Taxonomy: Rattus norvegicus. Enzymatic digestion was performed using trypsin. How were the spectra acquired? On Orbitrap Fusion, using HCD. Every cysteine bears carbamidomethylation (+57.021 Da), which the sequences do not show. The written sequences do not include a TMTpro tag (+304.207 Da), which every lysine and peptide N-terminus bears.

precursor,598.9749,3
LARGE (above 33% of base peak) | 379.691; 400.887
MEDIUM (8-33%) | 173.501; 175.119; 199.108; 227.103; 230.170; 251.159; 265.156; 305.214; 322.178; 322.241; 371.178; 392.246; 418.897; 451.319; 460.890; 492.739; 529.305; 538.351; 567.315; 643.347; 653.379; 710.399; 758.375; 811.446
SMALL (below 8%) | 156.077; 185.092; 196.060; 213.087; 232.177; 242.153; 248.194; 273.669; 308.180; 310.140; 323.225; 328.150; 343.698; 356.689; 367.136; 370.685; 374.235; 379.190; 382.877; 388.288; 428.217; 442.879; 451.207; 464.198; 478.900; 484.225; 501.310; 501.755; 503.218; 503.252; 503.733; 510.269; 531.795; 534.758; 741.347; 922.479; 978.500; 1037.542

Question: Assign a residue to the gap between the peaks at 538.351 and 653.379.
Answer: That is a gap of 115.028, so it matches aspartate (D) (residue mass 115.027).

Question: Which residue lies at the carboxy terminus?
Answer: Lysine, symbol K.

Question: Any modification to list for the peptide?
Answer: No, none to report.

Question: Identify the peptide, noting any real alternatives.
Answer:
* SHNDPETGDSK (99%)

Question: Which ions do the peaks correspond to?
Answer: y1 +K at 451.319, y2 +S at 538.351, y3 +D at 653.379, y4 +G at 710.399, y5 +T at 811.446, y7 +PE at 1037.542, b1 +S at 392.246, b2 +H at 529.305, b2++ at 265.156, b3 +N at 643.347, b3++ at 322.178, b4 +D at 758.375, b4++ at 379.691, b5++ +P at 428.217, b6++ +E at 492.739, y6-H2O at 922.479, y7-H2O++ at 510.269, b4-NH3 at 741.347, b4-H2O++ at 370.685, b4-NH3++ at 371.178, b6-NH3++ at 484.225, a2 at 501.310, internal DP-CO at 185.092, internal PE-CO at 199.108, internal DP at 213.087, internal PE at 227.103, internal PET-H2O at 310.140, internal PET at 328.150, internal HND at 367.136, intact tag at 305.214

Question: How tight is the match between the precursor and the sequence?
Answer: The calculated m/z is 598.9753, so the error is -0.7 ppm.

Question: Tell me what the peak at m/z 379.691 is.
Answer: m/z 379.691 is labelled b4++, which refers to the first 4 residues (SHND), charge 2+.

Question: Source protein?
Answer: Lipopolysaccharide-responsive and beige-like anchor protein (Lrba, A0A0G2JYR4), residues 1185 to 1195.

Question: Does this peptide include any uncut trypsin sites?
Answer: Zero.